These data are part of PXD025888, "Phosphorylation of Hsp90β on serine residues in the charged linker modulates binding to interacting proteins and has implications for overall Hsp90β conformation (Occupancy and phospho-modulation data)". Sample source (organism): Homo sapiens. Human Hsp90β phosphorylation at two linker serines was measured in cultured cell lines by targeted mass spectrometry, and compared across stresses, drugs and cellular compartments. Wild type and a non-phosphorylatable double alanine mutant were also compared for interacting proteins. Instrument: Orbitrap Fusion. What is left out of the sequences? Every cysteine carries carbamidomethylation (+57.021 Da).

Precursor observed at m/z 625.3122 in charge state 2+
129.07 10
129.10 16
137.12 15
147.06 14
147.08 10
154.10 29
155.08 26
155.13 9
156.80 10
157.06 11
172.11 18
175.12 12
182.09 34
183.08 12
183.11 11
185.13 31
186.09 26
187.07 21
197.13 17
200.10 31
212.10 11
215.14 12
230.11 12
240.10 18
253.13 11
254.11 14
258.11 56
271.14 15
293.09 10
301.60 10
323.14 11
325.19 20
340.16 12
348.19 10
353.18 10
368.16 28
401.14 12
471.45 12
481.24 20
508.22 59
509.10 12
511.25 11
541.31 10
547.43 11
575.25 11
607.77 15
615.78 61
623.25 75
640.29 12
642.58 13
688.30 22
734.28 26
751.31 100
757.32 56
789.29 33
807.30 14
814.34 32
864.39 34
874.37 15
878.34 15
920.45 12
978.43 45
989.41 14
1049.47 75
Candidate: RAGTLKDWS[Phospho]K[Label:13C(6)15N(2)]
Confidence: 75%
Other contenders: QAAFQNGFNPR (10%); something else (15%)
Different peptides fit this precursor.
Measured neutral mass: 1248.610 Da
What each peak is under the best match:
y_1-H2O 137.12
y_1 155.13
int. AGT-H2O 212.10
int. AGT 230.11
y_3 508.22
y_4 623.25
y_5-NH3 734.28
y_5 751.31
y_6 864.39